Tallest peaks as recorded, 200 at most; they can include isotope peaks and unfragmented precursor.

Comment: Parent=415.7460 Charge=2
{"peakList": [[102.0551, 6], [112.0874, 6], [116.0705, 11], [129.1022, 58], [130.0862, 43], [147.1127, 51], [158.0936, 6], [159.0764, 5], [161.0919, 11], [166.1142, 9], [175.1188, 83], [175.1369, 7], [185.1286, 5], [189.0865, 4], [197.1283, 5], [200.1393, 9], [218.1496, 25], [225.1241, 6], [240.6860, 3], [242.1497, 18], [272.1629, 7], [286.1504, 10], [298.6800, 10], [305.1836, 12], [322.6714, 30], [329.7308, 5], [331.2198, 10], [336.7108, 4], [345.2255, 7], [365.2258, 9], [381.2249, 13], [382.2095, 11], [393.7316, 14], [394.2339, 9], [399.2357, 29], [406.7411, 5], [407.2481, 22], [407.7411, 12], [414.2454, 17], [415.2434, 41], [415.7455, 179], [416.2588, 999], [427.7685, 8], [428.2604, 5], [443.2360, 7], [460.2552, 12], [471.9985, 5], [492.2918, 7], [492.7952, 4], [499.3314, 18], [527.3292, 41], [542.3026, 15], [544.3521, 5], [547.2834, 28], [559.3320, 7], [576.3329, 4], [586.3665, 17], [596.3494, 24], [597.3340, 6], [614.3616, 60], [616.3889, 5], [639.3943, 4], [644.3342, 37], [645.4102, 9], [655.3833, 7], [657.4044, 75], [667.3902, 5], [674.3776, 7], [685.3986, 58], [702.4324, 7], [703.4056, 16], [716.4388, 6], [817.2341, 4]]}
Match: TGIVERR (confident)
Mods: none
Elemental formula: C34H63N13O11
Monoisotopic mass: 829.4770 Da
Share of listed intensity explained: 15%
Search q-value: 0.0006
Species: Akkermansia muciniphila
Precursor neutral mass: 829.477 Da
Order not shown by the fragments: V4-E5
Peaks accounted for: 175.1188 [y1+ +R], 331.2198 [y2+ +R], 559.3320 [y4+ +VE], 336.7108 [y5++ +I], 365.2258 [y6++ +G], 159.0764 [b2+ +TG], 272.1629 [b3+ +I], 158.0936 [y1-NH3+], 443.2360 [y3-NH3+], 542.3026 [y4-NH3+], 655.3833 [y5-NH3+], 406.7411 [precursor-H2O++], 415.7455 [precursor++], 102.0551 [immonium E], 112.0874 [immonium R-NH3]
Looks chimeric with: RVTGLSAK, 2+, precursor 416.26. Ions: 147.1127 [y1+], 218.1496 [y2+], 305.1836 [y3+], 414.2454 [b4+], 527.3292 [b5+], 576.3329 [y6+], 614.3616 [b6+], 685.3986 [b7+]

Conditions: Sample source (organism): Akkermansia muciniphila ATCC BAA-835. Recorded for this sample: strain: MucT (ATCC BAA-835); material: cells; medium: basal medium; treatment: vehicle control; time: 12 h. Enzyme used for proteolysis: trypsin. Measured on Orbitrap Exploris 480 (HCD).